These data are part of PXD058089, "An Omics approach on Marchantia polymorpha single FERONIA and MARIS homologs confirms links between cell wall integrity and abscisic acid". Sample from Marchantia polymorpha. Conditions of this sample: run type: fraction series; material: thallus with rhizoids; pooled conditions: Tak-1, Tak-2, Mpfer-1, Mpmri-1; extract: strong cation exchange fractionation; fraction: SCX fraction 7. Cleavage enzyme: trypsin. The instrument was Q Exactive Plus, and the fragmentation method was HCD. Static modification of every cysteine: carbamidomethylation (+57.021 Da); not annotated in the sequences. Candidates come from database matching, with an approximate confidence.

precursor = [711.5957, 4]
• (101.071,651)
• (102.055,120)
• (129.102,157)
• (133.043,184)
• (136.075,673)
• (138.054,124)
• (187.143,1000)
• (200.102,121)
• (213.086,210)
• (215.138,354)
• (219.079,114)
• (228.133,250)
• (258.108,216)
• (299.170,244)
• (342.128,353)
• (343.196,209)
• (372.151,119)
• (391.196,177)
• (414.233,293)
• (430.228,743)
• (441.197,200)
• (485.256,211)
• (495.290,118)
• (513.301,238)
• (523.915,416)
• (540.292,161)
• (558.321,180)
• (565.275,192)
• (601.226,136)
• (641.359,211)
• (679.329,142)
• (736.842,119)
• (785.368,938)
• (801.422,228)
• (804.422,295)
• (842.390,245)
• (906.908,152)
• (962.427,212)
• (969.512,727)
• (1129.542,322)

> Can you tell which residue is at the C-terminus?
K (lysine).

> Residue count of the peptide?
Length: 25 residues.

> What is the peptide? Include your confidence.
TLQAVQYVQENPDEVCPAGWKPGEK
How sure: 0.99
Next best: none

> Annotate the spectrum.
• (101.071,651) [imm. Q]
• (102.055,120) [imm. E]
• (129.102,157) [y1-H2O+]
• (133.043,184) [imm. C(cam)]
• (136.075,673) [imm. Y]
• (138.054,124) [unknown]
• (187.143,1000) [a2+]
• (200.102,121) [internal-QA]
• (213.086,210) [internal-PD]
• (215.138,354) [b2+]
• (219.079,114) [unknown]
• (228.133,250) [internal-VQ]
• (258.108,216) [internal-QE]
• (299.170,244) [internal-QAV]
• (342.128,353) [internal-PDE]
• (343.196,209) [b3+]
• (372.151,119) [internal-QEN]
• (391.196,177) [internal-VQY]
• (414.233,293) [b4+]
• (430.228,743) [y4+]
• (441.197,200) [internal-PDEV]
• (485.256,211) [y9++]
• (495.290,118) [b5-H2O+]
• (513.301,238) [b5+]
• (523.915,416) [y14+++]
• (540.292,161) [internal-PAGWK]
• (558.321,180) [y5+]
• (565.275,192) [y10++]
• (601.226,136) [internal-PDEVC]
• (641.359,211) [b6+]
• (679.329,142) [y12++]
• (736.842,119) [y13++]
• (785.368,938) [y14++]
• (801.422,228) [y7+]
• (804.422,295) [b7+]
• (842.390,245) [y15++]
• (906.908,152) [y16++]
• (962.427,212) [y17-NH3++]
• (969.512,727) [y9+]
• (1129.542,322) [y10+]

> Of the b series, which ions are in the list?
b2, b3, b4, b5, b6 and b7.

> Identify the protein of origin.
thioredoxin-dependent peroxiredoxin (Mp_1g11790, A0AAF6AP48), residues 263 to 287 (other genes whose proteins hold it: 1).